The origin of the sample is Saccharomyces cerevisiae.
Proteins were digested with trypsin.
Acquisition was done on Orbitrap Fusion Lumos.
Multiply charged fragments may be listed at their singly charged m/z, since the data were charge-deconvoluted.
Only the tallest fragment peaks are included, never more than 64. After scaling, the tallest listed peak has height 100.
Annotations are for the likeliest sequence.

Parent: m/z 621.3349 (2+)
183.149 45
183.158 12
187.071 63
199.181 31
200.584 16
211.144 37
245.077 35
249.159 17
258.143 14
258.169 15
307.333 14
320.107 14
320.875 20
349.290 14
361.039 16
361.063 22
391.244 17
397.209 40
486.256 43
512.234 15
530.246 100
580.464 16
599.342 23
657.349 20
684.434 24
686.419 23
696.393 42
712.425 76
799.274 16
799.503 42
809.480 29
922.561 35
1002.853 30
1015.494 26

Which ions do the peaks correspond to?
y3 at 320.11, y5 at 530.25, y9 at 1015.49, b5 at 599.34, b6 at 712.43, b7 at 809.48, b8 at 922.56, y2-H2O at 245.08, y5-H2O at 512.23, a2 at 199.18, a6 at 684.43, internal PIGE at 397.21, internal LKDE at 486.26

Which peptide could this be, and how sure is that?
ILKDEIPIGED, probability 0.99

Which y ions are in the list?
y3, y5 and y9.